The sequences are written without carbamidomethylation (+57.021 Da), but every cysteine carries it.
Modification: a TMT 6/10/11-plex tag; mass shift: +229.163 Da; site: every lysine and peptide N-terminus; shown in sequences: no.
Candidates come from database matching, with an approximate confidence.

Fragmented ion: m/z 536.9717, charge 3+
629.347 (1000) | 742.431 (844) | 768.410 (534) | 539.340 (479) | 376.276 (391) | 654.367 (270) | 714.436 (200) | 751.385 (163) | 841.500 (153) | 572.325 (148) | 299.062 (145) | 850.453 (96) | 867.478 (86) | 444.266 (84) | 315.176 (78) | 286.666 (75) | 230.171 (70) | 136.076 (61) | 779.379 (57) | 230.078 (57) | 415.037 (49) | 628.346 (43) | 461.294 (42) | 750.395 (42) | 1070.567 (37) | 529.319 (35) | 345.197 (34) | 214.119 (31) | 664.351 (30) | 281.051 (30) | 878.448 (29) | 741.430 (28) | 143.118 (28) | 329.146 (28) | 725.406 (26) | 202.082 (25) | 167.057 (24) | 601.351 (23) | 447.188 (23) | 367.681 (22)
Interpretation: DVQGLVNDYK (99%)
Error: +0.5 ppm
Explained intensity: 87%
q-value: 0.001
Measured neutral mass: 1607.893 Da
Order not shown by the fragments: none
Ion assignments: 136.076 = imm. Y, 202.082 = int ND-CO, 214.119 = int VN, 230.078 = int ND, 230.171 = intact tag, 329.146 = int VND, 345.197 = b1, 376.276 = y1, 444.266 = b2, 539.340 = y2, 572.325 = b3, 601.351 = a4, 629.347 = b4, 654.367 = y3, 714.436 = a5, 725.406 = b5-NH3, 742.431 = b5, 750.395 = y4-H2O, 751.385 = y4-NH3, 768.410 = y4, 841.500 = b6, 850.453 = y5-NH3, 867.478 = y5, 1070.567 = b8

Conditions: Origin (species): Chlamydomonas reinhardtii. The sample: material: extracellular vesicles from culture medium. Protease used: trypsin. Acquired on Orbitrap Fusion with HCD.